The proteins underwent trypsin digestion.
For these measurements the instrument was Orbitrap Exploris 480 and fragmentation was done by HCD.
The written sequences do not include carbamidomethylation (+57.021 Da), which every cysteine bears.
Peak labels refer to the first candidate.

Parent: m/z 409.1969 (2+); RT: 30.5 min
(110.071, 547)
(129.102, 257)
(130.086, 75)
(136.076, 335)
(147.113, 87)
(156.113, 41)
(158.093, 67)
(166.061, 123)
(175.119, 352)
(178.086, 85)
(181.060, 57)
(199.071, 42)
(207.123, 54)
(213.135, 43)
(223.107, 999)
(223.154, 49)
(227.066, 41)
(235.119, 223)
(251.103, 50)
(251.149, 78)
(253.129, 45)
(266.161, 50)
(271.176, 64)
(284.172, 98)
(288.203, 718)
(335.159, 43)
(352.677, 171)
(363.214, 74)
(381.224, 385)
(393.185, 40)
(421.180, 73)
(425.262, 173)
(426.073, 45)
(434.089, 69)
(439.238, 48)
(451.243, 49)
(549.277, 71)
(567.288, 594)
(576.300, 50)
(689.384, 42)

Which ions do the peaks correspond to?
147.113 → y1
284.172 → y2
381.224 → y3
567.288 → y5
251.103 → b2
129.102 → y1-H2O
130.086 → y1-NH3
266.161 → y2-H2O
363.214 → y3-H2O
549.277 → y5-H2O
223.107 → a2
207.123 → int. PH-CO
235.119 → int. PH
421.180 → int. GEPH
110.071 → H immonium
136.076 → Y immonium

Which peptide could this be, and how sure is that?
SYGEPHK (prob. 99%)

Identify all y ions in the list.
y1, y2, y3 and y5.

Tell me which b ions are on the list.
b2.